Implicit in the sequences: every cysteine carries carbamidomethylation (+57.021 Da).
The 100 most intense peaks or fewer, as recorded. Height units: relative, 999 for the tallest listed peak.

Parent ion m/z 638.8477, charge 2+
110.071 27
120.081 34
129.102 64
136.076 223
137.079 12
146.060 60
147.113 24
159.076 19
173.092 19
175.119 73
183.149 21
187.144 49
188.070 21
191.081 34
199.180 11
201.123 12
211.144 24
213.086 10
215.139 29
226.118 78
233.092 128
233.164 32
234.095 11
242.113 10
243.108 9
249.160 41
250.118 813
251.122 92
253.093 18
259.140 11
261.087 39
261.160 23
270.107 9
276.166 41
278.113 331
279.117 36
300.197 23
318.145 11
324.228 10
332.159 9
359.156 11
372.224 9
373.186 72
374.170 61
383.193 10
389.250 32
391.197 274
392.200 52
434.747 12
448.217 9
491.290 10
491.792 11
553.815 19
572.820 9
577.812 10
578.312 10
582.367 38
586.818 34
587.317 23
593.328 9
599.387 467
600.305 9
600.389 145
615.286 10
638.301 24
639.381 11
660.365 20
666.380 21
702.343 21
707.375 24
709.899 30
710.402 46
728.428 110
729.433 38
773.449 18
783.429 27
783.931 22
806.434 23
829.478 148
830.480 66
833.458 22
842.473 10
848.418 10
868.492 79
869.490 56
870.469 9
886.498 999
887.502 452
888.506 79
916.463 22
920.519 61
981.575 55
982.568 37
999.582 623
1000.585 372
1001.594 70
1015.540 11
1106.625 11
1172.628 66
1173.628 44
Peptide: NYLGTEPIITR (confidence 0.99)
Modifications: none
Calculated monoisotopic mass: 1275.6823 Da
Bonds covered: 8 of 10
Taxon: Homo sapiens
Neutral mass: 1275.681 Da
Marked peaks: y_8 = 886.498, a_2 = 250.118, y_9 = 999.582, y_5 = 599.387, y_8 isotope = 887.502, y_9 isotope = 1000.585, b_2 = 278.113, b_3 = 391.197, Imm-Y = 136.076, y_7 = 829.478, y_5 isotope = 600.389, y_6 = 728.428, a_2 isotope = 251.122, y_8 2nd isotope = 888.506, y_8-H2O = 868.492, y_1 = 175.119, b_3-H2O = 373.186, y_9 2nd isotope = 1001.594, y_7 isotope = 830.480, b_3-NH3 = 374.170, y_8-H2O isotope = 869.490, y_9-H2O = 981.575, b_3 isotope = 392.200, int IT-CO = 187.144, y_2 = 276.166, b_2-NH3 = 261.087, y_6 isotope = 729.433, b_2 isotope = 279.117, y_3 = 389.250, int IT = 215.139, int PI = 211.144, y_5++ = 300.197, int PI-CO = 183.149, int GT = 159.076, Imm-Y isotope = 137.079, y_8-H2O++ = 434.747, y_2-NH3 = 259.140, y_9-H2O++ isotope = 491.792, int PII = 324.228, y_9-H2O++ = 491.290, y_10-H2O++ = 572.820, y_3-NH3 = 372.224, b_4 = 448.217

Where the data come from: Organism of origin: Homo sapiens. The peptides come from proteins digested with trypsin. Ions fragmented via HCD.